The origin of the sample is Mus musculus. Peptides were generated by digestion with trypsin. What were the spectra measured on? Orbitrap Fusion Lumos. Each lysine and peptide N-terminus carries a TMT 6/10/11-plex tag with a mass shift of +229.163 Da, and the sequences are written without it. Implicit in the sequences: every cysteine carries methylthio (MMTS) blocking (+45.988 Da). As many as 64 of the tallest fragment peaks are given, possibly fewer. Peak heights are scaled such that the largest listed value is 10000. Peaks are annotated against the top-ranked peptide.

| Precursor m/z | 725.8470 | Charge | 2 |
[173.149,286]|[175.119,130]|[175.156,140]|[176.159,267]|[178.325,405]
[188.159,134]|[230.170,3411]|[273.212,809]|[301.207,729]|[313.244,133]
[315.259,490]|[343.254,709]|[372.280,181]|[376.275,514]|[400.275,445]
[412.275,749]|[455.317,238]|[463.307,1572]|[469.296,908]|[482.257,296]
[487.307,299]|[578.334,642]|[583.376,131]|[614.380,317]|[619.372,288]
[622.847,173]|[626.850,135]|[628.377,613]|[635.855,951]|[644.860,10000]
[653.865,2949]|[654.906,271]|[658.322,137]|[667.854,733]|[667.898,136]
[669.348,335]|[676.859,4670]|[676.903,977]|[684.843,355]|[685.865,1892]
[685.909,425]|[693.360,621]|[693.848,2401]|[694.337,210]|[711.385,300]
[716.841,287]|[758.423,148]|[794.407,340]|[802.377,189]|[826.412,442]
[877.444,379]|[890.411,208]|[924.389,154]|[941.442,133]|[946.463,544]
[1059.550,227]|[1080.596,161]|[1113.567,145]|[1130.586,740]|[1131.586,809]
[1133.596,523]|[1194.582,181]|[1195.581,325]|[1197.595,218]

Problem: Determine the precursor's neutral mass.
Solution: 1449.679 Da, found by subtracting 1.00728 from the m/z and multiplying the difference by 2.

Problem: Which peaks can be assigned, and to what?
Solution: 376.275 = y1, 463.307 = y2, 578.334 = y3, 693.360 = y4, 794.407 = y5, 941.442 = y6, 343.254 = b1, 877.444 = y6-CH4SO, 412.275 = b2-H3PO4, 694.337 = b4-CH4SO, 890.411 = b6-H3PO4, 924.389 = b6-CH4SO, 315.259 = a1, 482.257 = a2, 676.859 = prec-H3PO4++, 693.848 = prec-CH4SO++, 716.841 = prec-H2O++, 230.170 = whole tag

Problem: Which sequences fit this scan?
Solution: {"LS[Phospho]M[Oxidation]TDDSK": 0.99}

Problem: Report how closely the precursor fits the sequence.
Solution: The m/z should be 725.8487 in theory, so the error is -2.3 ppm.